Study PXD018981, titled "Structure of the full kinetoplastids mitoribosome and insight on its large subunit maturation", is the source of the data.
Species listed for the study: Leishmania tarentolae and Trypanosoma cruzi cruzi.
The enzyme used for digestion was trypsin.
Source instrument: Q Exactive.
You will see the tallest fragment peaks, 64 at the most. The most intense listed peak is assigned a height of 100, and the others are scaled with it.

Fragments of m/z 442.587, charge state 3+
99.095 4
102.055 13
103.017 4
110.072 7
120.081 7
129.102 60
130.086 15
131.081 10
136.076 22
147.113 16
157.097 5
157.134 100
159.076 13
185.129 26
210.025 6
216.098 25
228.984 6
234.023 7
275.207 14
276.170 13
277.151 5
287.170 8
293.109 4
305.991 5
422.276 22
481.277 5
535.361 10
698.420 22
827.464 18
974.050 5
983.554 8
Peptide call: ALTGGVEYLFKK (prob. 99%)
Chemical formula: C63H100N14O17
Explained intensity: 88%
Backbone bonds with an ion: 8 of 11
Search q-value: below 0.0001
From protein: Dihydrolipoyl dehydrogenase (LtaPh_3235200, A0A640KRD1)
Taxon: Leishmania tarentolae
Residues the ladder does not order: A1-L2, T3-G4, G5-V6
Ion assignments:
147.113,y1 +K
275.207,y2 +K
422.276,y3 +F
535.361,y4 +L
698.420,y5 +Y
827.464,y6 +E
983.554,y8 +GV
185.129,b2 +AL
129.102,y1-18
130.086,y1-17
481.277,b6-18
157.134,a2
131.081,int. TG-28
157.097,int. GV
159.076,int. TG
216.098,int. TGG
276.170,int. FK
102.055,imm(E)
120.081,imm(F)
136.076,imm(Y)